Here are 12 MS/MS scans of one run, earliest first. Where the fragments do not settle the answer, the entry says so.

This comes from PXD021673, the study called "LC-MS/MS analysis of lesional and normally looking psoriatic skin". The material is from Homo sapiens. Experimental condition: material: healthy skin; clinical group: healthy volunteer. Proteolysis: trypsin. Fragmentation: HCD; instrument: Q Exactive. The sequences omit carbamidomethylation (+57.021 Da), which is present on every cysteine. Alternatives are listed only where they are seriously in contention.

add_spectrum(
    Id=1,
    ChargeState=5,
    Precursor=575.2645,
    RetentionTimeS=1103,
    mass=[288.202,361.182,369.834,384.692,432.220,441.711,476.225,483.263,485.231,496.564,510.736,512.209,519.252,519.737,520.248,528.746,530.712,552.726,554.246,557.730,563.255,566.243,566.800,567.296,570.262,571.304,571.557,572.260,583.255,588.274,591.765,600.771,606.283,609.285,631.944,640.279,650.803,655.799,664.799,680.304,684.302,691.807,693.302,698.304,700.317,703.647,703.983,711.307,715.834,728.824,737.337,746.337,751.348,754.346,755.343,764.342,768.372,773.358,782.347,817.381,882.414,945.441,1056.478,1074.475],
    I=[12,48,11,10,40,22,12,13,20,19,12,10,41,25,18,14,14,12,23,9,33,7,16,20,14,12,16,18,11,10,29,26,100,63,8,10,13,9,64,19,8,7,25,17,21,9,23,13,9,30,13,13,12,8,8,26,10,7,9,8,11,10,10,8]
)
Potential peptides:
1. SGTRHTQNSSSGQAASSHEQ(deam)ARSSAGER [90%]
Ion assignments: [(361.182, "y3+"), (384.692, "b7++"), (432.220, "y4+"), (441.711, "b8++"), (476.225, "b9-H2O++"), (485.231, "b9++"), (519.252, "y5+"), (519.737, "b10-H2O++"), (528.746, "b10++"), (563.255, "b11-H2O++"), (572.260, "b11++"), (588.274, "y6-H2O+"), (591.765, "b12-H2O++"), (600.771, "b12++"), (606.283, "y6+"), (655.799, "b13-H2O++"), (664.799, "b13++"), (691.807, "b14-NH3++"), (693.302, "y13-NH3++"), (700.317, "b14++"), (728.824, "y14-NH3++"), (737.337, "y14++"), (751.348, "b7-NH3+"), (764.342, "y15-NH3++"), (768.372, "b7+"), (882.414, "b8+"), (945.441, "y9-NH3+"), (1056.478, "b10+"), (1074.475, "y10-NH3+")]

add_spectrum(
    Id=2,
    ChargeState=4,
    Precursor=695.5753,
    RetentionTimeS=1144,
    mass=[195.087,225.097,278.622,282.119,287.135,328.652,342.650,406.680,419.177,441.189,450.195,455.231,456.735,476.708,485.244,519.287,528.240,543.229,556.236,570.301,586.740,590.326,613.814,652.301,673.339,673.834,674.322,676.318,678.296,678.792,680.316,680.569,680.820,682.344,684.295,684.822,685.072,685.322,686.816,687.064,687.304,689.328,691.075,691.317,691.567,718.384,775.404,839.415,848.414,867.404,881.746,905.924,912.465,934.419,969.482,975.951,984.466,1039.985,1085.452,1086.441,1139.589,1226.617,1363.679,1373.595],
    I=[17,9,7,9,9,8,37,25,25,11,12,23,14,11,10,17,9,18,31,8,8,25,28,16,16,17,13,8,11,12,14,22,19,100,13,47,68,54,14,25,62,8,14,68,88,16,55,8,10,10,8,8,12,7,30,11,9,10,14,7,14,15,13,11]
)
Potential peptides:
1. HGSHHQQSADSSR(cit)HSGIGHGQASSAVR [90%]
Ion assignments: [(195.087, "b2+"), (225.097, "int SH"), (278.622, "b5++"), (282.119, "b3+"), (287.135, "int QSA"), (342.650, "b6++"), (406.680, "b7++"), (419.177, "b4+"), (441.189, "b8-H2O++"), (450.195, "b8++"), (455.231, "y14+++"), (456.735, "y9++"), (476.708, "b9-H2O++"), (485.244, "y10++"), (519.287, "y5+"), (528.240, "a5+"), (543.229, "b10++"), (556.236, "b5+"), (570.301, "y12++"), (586.740, "b11++"), (590.326, "y6+"), (613.814, "y13++"), (673.339, "y14-H2O++"), (673.834, "y14-NH3++"), (682.344, "y14++"), (684.295, "b6+"), (691.075, "precursor-H2O++++"), (691.317, "precursor-NH3++++"), (691.567, "precursor-NH3++++ M+1"), (718.384, "y7+"), (775.404, "y8+"), (912.465, "y9+"), (934.419, "b18++"), (969.482, "y10+"), (975.951, "y20-NH3++"), (984.466, "y20++"), (1039.985, "y21-NH3++"), (1085.452, "b10+"), (1139.589, "y12+"), (1226.617, "y13+"), (1363.679, "y14+")]

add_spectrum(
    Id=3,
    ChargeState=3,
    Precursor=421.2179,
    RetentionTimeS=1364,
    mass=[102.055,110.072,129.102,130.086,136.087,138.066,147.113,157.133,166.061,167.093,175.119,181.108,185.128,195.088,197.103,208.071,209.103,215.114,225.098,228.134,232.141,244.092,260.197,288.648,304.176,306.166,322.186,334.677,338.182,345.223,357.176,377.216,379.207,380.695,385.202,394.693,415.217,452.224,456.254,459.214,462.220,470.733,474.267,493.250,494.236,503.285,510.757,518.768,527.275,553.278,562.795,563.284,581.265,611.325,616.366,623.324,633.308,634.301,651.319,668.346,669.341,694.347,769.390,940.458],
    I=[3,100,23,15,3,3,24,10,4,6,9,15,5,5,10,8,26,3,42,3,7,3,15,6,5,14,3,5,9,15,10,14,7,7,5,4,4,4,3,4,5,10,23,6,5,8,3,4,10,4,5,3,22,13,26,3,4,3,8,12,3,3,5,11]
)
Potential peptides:
1. HALGNTGHEIGR [99%]
Ion assignments: [(102.055, "E immonium"), (110.072, "H immonium"), (157.133, "int AL-CO"), (167.093, "int GH-CO"), (175.119, "y1+"), (181.108, "a2+"), (185.128, "int AL"), (195.088, "int GH"), (209.103, "b2+"), (215.114, "y2-NH3+"), (232.141, "y2+"), (288.648, "b6-H2O++"), (304.176, "b3-H2O+"), (306.166, "y5++"), (322.186, "b3+"), (334.677, "y6++"), (345.223, "y3+"), (379.207, "b4+"), (385.202, "y7++"), (394.693, "b8++"), (415.217, "precursor-H2O+++"), (456.254, "y4-H2O+"), (459.214, "b9++"), (462.220, "y9-NH3++"), (470.733, "y9++"), (474.267, "y4+"), (493.250, "b5+"), (527.275, "y10++"), (562.795, "y11++"), (611.325, "y5+"), (623.324, "a7+"), (633.308, "b7-H2O+"), (651.319, "b7+"), (668.346, "y6+"), (769.390, "y7+"), (940.458, "y9+")]

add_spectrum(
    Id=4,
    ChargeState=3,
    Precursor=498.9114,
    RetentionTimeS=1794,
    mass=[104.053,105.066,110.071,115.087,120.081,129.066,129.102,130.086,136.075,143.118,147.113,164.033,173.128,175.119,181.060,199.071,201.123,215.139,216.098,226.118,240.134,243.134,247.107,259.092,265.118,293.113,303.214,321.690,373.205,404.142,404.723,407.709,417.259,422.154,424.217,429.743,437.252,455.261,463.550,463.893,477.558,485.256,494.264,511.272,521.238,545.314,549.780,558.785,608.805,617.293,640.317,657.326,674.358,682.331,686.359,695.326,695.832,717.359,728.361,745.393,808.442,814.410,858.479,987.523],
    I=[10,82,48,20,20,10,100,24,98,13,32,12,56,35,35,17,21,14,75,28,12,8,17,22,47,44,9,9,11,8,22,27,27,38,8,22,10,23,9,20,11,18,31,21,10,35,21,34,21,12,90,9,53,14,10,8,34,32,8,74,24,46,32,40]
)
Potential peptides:
1. SQYEQ(deam)LAEQNRK [99%]
Ion assignments: [(129.102, "y1-H2O+"), (130.086, "y1-NH3+"), (136.075, "Y immonium"), (147.113, "y1+"), (199.071, "b2-NH3+"), (215.139, "int Q(deam)L-CO"), (216.098, "b2+"), (243.134, "int Q(deam)L"), (259.092, "int EQ(deam)"), (265.118, "int YE-CO"), (293.113, "int YE"), (303.214, "y2+"), (373.205, "y6++"), (404.142, "int YEQ(deam)-H2O"), (417.259, "y3+"), (422.154, "int YEQ(deam)"), (429.743, "y7++"), (485.256, "y8-H2O++"), (494.264, "y8++"), (545.314, "y4+"), (549.780, "y9-H2O++"), (558.785, "y9++"), (640.317, "y10++"), (657.326, "y5-NH3+"), (674.358, "y5+"), (695.832, "y11-NH3++"), (728.361, "y6-NH3+"), (745.393, "y6+"), (858.479, "y7+"), (987.523, "y8+")]

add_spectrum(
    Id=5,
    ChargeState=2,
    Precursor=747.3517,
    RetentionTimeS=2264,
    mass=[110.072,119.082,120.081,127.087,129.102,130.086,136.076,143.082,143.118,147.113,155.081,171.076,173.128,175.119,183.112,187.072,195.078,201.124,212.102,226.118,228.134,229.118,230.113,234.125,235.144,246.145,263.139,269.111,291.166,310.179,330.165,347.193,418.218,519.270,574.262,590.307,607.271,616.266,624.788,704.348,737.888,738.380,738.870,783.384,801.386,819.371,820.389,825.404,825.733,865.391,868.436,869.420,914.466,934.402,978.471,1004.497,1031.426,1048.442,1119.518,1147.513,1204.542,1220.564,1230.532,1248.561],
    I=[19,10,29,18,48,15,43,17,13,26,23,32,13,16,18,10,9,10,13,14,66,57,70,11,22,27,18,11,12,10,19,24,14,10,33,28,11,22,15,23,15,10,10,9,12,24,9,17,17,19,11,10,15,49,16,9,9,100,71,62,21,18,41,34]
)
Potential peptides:
1. RFNTANDDNVTQV [99%]
Ion assignments: [(120.081, "F immonium"), (173.128, "int VT-CO"), (183.112, "int VT-H2O"), (201.124, "int VT"), (212.102, "int TQ-H2O"), (228.134, "y2-H2O+"), (229.118, "y2-NH3+"), (230.113, "int TQ"), (246.145, "y2+"), (330.165, "y3-NH3+"), (347.193, "y3+"), (418.218, "b3+"), (519.270, "b4+"), (574.262, "b10++"), (590.307, "b5+"), (616.266, "b11-NH3++"), (624.788, "b11++"), (704.348, "b6+"), (819.371, "b7+"), (934.402, "b8+"), (1031.426, "b9-NH3+"), (1048.442, "b9+"), (1119.518, "a10+"), (1147.513, "b10+"), (1220.564, "a11+"), (1230.532, "b11-H2O+"), (1248.561, "b11+")]

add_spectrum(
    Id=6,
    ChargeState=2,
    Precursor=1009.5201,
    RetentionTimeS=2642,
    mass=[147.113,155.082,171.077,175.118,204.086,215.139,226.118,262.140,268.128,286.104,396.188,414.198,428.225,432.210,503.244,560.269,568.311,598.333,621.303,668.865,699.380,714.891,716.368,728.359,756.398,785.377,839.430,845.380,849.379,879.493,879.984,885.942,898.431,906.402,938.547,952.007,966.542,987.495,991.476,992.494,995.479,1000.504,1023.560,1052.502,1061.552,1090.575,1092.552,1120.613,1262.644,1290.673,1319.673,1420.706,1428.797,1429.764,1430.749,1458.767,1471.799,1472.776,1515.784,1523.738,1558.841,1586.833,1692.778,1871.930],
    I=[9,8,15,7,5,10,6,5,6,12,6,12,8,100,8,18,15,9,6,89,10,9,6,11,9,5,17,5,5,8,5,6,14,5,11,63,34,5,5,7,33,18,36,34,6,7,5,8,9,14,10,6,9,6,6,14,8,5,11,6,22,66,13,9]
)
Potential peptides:
1. DGVRGLTGPIGPP(ox)GPAGAP(ox)GDK [75%]
Ion assignments: [(147.113, "y1+"), (155.082, "int GP"), (171.077, "int P(ox)G"), (215.139, "int LT"), (226.118, "int GPA"), (262.140, "y2+"), (268.128, "int GPP(ox)"), (286.104, "int P(ox)GD"), (396.188, "int P(ox)GPAG"), (414.198, "y4-H2O+"), (428.225, "b4+"), (432.210, "y4+"), (503.244, "y5+"), (560.269, "y6+"), (598.333, "b6+"), (699.380, "b7+"), (728.359, "y8+"), (756.398, "b8+"), (785.377, "y9+"), (898.431, "y10+"), (938.547, "a10+"), (952.007, "y21++"), (966.542, "b10+"), (995.479, "y11+"), (1000.504, "precursor-H2O++"), (1023.560, "b11+"), (1052.502, "y12+"), (1120.613, "b12+"), (1262.644, "y14+"), (1290.673, "b14+"), (1319.673, "y15+"), (1420.706, "y16+"), (1458.767, "b16+"), (1515.784, "b17+"), (1558.841, "a18+"), (1586.833, "b18+"), (1871.930, "b21+")]

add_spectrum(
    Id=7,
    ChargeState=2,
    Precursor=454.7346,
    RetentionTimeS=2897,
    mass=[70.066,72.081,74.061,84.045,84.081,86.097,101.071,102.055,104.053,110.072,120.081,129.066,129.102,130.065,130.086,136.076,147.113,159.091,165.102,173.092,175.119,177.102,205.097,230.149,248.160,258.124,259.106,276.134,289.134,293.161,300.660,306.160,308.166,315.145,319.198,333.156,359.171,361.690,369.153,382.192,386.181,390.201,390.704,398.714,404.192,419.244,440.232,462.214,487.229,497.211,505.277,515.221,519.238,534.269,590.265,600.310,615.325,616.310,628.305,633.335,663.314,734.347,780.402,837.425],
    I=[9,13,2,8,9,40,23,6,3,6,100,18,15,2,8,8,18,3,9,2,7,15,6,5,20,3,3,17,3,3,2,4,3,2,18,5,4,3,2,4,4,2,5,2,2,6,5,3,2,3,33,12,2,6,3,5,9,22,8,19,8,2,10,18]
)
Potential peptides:
1. AGFQWATK [99%]
Ion assignments: [(74.061, "T immonium"), (84.045, "Q-NH3 immonium"), (84.081, "K-NH3 immonium"), (101.071, "a2+"), (120.081, "F immonium"), (129.066, "b2+"), (129.102, "y1-H2O+"), (130.086, "y1-NH3+"), (147.113, "y1+"), (159.091, "W immonium"), (173.092, "int AT"), (177.102, "int GF-CO"), (205.097, "int GF"), (230.149, "y2-H2O+"), (248.160, "y2+"), (258.124, "b3-H2O+"), (276.134, "b3+"), (308.166, "y5-H2O++"), (315.145, "int QW"), (319.198, "y3+"), (333.156, "int GFQ"), (359.171, "int WAT"), (382.192, "y6-NH3++"), (386.181, "b4-H2O+"), (390.704, "y6++"), (404.192, "b4+"), (462.214, "int FQW"), (487.229, "int QWAT"), (505.277, "y4+"), (519.238, "int GFQW"), (615.325, "y5-H2O+"), (616.310, "y5-NH3+"), (633.335, "y5+"), (780.402, "y6+"), (837.425, "y7+")]

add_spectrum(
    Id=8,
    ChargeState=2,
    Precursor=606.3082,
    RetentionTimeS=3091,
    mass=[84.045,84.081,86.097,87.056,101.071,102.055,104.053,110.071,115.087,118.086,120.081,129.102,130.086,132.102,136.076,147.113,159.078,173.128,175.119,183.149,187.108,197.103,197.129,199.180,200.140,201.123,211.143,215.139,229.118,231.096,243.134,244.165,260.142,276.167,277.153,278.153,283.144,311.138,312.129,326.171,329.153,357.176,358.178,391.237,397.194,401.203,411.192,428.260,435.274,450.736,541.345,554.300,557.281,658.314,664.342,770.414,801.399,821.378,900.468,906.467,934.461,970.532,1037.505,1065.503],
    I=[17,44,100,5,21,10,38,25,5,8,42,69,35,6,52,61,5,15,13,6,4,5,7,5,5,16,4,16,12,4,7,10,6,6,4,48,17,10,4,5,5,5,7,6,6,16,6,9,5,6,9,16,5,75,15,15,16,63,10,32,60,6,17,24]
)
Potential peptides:
1. GRDLTDYLMK [99%]
Ion assignments: [(84.081, "K-NH3 immonium"), (86.097, "L/I immonium"), (104.053, "M immonium"), (129.102, "y1-H2O+"), (130.086, "y1-NH3+"), (136.076, "Y immonium"), (147.113, "y1+"), (197.103, "b2-NH3+"), (197.129, "int LT-H2O"), (201.123, "int DL-CO"), (215.139, "int LT"), (229.118, "int DL"), (260.142, "y2-H2O+"), (277.153, "int YL"), (278.153, "y2+"), (312.129, "b3-NH3+"), (329.153, "b3+"), (391.237, "y3+"), (411.192, "b7++"), (554.300, "y4+"), (658.314, "b6+"), (821.378, "b7+"), (906.467, "a8+"), (934.461, "b8+"), (1037.505, "a9+"), (1065.503, "b9+")]

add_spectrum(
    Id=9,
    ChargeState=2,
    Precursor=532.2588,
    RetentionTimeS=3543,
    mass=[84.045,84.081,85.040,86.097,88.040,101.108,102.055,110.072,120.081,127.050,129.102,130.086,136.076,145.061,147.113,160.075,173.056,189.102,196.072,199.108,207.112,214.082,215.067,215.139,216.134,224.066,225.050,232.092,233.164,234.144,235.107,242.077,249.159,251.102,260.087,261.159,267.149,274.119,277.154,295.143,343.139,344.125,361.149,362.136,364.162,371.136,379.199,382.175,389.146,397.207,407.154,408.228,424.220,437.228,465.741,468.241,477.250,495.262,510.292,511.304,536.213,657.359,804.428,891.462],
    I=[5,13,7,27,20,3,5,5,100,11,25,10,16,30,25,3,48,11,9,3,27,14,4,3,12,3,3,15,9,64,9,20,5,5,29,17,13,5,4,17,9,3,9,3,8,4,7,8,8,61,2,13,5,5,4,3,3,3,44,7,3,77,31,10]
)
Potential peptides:
1. DGSFFLYSK [99%]
Ion assignments: [(84.081, "K-NH3 immonium"), (86.097, "L/I immonium"), (88.040, "a1+"), (101.108, "K immonium"), (120.081, "F immonium"), (129.102, "y1-H2O+"), (130.086, "y1-NH3+"), (136.076, "Y immonium"), (145.061, "a2+"), (147.113, "y1+"), (173.056, "b2+"), (207.112, "int SF-CO"), (216.134, "y2-H2O+"), (232.092, "a3+"), (233.164, "int FL-CO"), (234.144, "y2+"), (235.107, "int SF"), (242.077, "b3-H2O+"), (249.159, "int LY-CO"), (251.102, "int YS"), (260.087, "b3+"), (261.159, "int FL"), (267.149, "int FF-CO"), (277.154, "int LY"), (295.143, "int FF"), (364.162, "int SFF-H2O"), (379.199, "y3-H2O+"), (382.175, "int SFF"), (389.146, "b4-H2O+"), (397.207, "y3+"), (407.154, "b4+"), (408.228, "int FFL"), (424.220, "int FLY"), (437.228, "y7-H2O++"), (465.741, "y8-H2O++"), (495.262, "int SFFL"), (510.292, "y4+"), (536.213, "b5-H2O+"), (657.359, "y5+"), (804.428, "y6+"), (891.462, "y7+")]

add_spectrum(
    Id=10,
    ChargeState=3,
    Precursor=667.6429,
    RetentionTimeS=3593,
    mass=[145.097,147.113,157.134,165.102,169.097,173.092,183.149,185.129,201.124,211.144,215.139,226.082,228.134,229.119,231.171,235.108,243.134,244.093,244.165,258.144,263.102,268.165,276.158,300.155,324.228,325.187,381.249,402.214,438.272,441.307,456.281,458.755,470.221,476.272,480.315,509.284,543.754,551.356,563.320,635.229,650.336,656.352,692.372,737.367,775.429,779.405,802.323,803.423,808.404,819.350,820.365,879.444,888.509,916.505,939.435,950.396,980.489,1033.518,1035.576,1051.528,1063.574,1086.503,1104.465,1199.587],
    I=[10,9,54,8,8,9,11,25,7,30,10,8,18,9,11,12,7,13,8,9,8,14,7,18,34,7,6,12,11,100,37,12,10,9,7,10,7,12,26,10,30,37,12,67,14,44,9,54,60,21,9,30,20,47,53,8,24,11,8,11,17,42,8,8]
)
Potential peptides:
1. ALDFENEMATAASSSSLEK [99%]
Ion assignments: [(147.113, "y1+"), (157.134, "a2+"), (185.129, "b2+"), (258.144, "y2-H2O+"), (276.158, "y2+"), (300.155, "b3+"), (476.272, "y4+"), (650.336, "y6+"), (737.367, "y7+"), (802.323, "b7-NH3+"), (808.404, "y8+"), (819.350, "b7+"), (879.444, "y9+"), (950.396, "b8+"), (980.489, "y10+"), (1033.518, "y11-H2O+"), (1051.528, "y11+"), (1104.465, "b10-H2O+")]

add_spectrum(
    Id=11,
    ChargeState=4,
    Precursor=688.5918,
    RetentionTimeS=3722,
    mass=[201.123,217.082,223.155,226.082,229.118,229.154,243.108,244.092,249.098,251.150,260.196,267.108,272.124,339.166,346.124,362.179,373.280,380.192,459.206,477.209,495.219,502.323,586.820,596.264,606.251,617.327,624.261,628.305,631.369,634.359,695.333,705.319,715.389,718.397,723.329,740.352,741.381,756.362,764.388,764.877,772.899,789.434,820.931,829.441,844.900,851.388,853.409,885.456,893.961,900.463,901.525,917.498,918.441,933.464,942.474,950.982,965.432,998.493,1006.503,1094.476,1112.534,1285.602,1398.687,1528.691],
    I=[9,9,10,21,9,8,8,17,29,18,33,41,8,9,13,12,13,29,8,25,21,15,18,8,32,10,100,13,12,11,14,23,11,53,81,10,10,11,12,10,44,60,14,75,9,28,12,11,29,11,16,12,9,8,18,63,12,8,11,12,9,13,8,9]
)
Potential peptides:
1. EHIDEVQNEIDRLNEQASEEILK [99%]
Ion assignments: [(201.123, "int ID-CO"), (217.082, "int SE"), (223.155, "int HI-CO"), (226.082, "int NE-H2O"), (229.118, "int ID"), (243.108, "int QN"), (244.092, "int NE"), (249.098, "b2-H2O+"), (251.150, "int HI"), (260.196, "y2+"), (267.108, "b2+"), (346.124, "int SEE"), (362.179, "b3-H2O+"), (373.280, "y3+"), (380.192, "b3+"), (459.206, "int SEEI"), (477.209, "b4-H2O+"), (495.219, "b4+"), (502.323, "y4+"), (596.264, "a5+"), (606.251, "b5-H2O+"), (624.261, "b5+"), (631.369, "y5+"), (695.333, "a6+"), (705.319, "b6-H2O+"), (715.389, "y12++"), (718.397, "y6+"), (723.329, "b6+"), (764.388, "y13-NH3++"), (772.899, "y13++"), (789.434, "y7+"), (820.931, "y14-NH3++"), (829.441, "y14++"), (844.900, "b14-NH3++"), (851.388, "b7+"), (853.409, "b14++"), (885.456, "y15-NH3++"), (893.961, "y15++"), (900.463, "y8-NH3+"), (917.498, "y8+"), (942.474, "y16-NH3++"), (950.982, "y16++"), (965.432, "b8+"), (1006.503, "y17-NH3++"), (1094.476, "b9+")]

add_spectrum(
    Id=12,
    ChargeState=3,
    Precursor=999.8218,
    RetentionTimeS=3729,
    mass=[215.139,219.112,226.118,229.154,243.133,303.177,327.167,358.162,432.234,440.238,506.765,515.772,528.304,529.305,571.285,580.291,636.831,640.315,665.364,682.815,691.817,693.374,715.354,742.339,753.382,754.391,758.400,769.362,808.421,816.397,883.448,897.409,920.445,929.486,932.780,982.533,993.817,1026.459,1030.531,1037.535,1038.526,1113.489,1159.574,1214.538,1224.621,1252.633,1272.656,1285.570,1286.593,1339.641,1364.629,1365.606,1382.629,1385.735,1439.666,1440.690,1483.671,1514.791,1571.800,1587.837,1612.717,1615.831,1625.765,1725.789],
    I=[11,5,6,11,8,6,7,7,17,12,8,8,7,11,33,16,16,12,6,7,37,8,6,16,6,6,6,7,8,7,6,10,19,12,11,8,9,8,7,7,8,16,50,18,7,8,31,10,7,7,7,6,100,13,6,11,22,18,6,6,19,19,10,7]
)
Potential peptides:
1. RFQPGETLTEILETPATSEQEAEHQR [99%]
Ion assignments: [(215.139, "int TL"), (226.118, "int QP"), (243.133, "int EI"), (303.177, "y2+"), (432.234, "b3+"), (440.238, "y3+"), (506.765, "b9-H2O++"), (515.772, "b9++"), (571.285, "b10-H2O++"), (580.291, "b10++"), (636.831, "b11++"), (640.315, "y5+"), (682.815, "y12-H2O++"), (691.817, "y12++"), (693.374, "b12++"), (715.354, "b6+"), (742.339, "y13++"), (769.362, "y6+"), (808.421, "b14++"), (816.397, "b7+"), (883.448, "b16-H2O++"), (897.409, "y7+"), (929.486, "b8+"), (993.817, "precursor-H2O+++"), (1026.459, "y8+"), (1030.531, "b9+"), (1113.489, "y9+"), (1159.574, "b10+"), (1214.538, "y10+"), (1272.656, "b11+"), (1285.570, "y11+"), (1339.641, "b24-NH3++"), (1364.629, "y12-H2O+"), (1365.606, "y12-NH3+"), (1382.629, "y12+"), (1385.735, "b12+"), (1483.671, "y13+"), (1514.791, "b13+"), (1587.837, "a14+"), (1612.717, "y14+"), (1615.831, "b14+"), (1725.789, "y15+")]